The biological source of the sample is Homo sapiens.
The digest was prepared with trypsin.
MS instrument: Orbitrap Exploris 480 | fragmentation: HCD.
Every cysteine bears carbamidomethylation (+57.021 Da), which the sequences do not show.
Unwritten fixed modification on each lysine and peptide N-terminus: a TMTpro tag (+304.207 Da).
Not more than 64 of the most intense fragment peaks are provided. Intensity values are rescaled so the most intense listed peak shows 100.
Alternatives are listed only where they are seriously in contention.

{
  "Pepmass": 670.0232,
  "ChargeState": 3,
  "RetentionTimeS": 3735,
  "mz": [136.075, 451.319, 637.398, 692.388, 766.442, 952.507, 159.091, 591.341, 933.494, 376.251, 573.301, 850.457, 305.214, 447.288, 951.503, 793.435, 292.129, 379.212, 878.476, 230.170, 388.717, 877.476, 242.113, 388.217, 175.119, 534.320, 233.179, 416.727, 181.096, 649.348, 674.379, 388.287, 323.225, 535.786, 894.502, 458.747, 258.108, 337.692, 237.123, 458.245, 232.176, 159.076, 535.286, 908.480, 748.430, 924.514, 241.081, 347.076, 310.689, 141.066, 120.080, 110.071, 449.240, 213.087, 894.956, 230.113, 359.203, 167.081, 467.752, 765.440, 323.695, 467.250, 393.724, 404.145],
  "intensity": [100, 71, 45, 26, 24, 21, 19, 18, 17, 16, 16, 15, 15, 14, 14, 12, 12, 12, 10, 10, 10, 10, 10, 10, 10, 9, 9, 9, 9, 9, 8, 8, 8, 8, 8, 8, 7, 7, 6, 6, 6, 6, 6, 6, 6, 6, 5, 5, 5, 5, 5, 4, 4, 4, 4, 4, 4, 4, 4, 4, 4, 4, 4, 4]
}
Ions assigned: y1 +K = 451.319; y2 +W = 637.398; y3 +E = 766.442; y4 +Q = 894.502; b1 +A = 376.251; b2 +A = 447.288; b3 +S = 534.320; b4 +G = 591.341; b5 +T = 692.388; b6 +T = 793.435; b7 +G = 850.457; b8 +T = 951.503; y2-17(2+) = 310.689; y3-18 = 748.430; y4-17 = 877.476; b5-18 = 674.379; b8-18 = 933.494; a6 = 765.440; internal AS-18 = 141.066; internal AS = 159.076; internal QE-28 = 230.113; internal QE = 258.108; internal YQ = 292.129; immonium Y = 136.075; immonium W = 159.091; cleaved tag = 305.214; y4-17 13C = 878.476
First choice: AASGTTGTYQEWK
Conf.: 0.99
Monoisotopic mass: 2007.0559 Da; Matched intensity: 65%; Taxon: Homo sapiens; Precursor neutral mass: 2007.048 Da